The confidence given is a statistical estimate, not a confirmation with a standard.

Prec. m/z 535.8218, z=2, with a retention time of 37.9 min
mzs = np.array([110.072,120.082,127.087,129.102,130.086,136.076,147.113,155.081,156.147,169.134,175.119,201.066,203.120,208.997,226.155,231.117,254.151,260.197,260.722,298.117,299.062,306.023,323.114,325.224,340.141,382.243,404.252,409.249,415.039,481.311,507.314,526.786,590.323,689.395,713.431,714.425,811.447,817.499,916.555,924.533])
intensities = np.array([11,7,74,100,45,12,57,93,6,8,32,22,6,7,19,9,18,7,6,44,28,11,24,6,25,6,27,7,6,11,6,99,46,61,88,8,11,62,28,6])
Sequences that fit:
1. GPVKVWGSIK: 99%
PTMs: none | Elemental formula: C51H83N13O12 | Calculated mass: 1069.6284 Da | Error: +0.6 ppm | Bond coverage: 8 of 9 | Protein: Superoxide dismutase [Cu-Zn] (SOD1, P00441) | Residues: 28-37 | Organism: Homo sapiens | Specificity: one end was not made by the enzyme | Order taken from the database: G7-S8
What each peak is:
147.11  y_1
260.20  y_2
404.25  y_4
590.32  y_5
689.40  y_6
817.50  y_7
409.25  y_7++
916.56  y_8
507.31  y_9++
155.08  b_2
254.15  b_3
382.24  b_4
481.31  b_5
811.45  b_8
924.53  b_9
129.10  y_1-H2O
130.09  y_1-NH3
127.09  a_2
226.16  a_3
325.22  int. PVK

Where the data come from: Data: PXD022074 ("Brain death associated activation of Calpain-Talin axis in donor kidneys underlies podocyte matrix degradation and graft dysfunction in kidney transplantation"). The biological material was derived from Homo sapiens. The sample: run type: fraction series; material: kidney cortex biopsy, pooled; fraction: gel slice 22. Protein cleavage by trypsin. The instrument used was Q Exactive HF.